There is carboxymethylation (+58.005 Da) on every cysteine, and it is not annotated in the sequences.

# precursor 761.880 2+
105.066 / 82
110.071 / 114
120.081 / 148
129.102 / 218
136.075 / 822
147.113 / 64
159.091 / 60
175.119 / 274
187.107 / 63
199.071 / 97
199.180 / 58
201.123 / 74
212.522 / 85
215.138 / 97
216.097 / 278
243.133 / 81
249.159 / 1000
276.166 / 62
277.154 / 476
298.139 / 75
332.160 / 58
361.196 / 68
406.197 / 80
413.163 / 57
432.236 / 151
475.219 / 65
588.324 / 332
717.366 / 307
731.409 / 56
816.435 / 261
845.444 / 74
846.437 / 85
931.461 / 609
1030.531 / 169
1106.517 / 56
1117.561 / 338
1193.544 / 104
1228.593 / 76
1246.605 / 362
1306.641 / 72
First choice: YLESVDVEGVAWR
Probability correct: 0.99
Monoisotopic mass: 1521.7464 Da | Share of listed intensity explained: 75% | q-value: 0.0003 | Precursor neutral mass: 1521.745 Da | Specificity: one end was not made by the enzyme | Stretches of unproven order: Y1-L2, G9-V10
Assignments:
- y1, 175.12
- y2, 361.20
- y3, 432.24
- y5, 588.32
- y6, 717.37
- y7, 816.44
- y8, 931.46
- y9, 1030.53
- y10, 1117.56
- y11, 1246.61
- b2, 277.15
- b3, 406.20
- y11-H2O, 1228.59
- b4-H2O, 475.22
- a2, 249.16
- internal-SV, 187.11
- internal-LE-CO, 215.14
- internal-LE, 243.13
- immonium Y, 136.08
- immonium W, 159.09

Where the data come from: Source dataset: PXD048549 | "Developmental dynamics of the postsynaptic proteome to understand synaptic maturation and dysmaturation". The study's record names Callithrix jacchus and Mus musculus. Sample conditions: health: normal; time: adult; extract: postsynaptic density fraction. Protease for the digest: trypsin. Mass spectrometer: Q Exactive HF-X. Fragmentation method: HCD.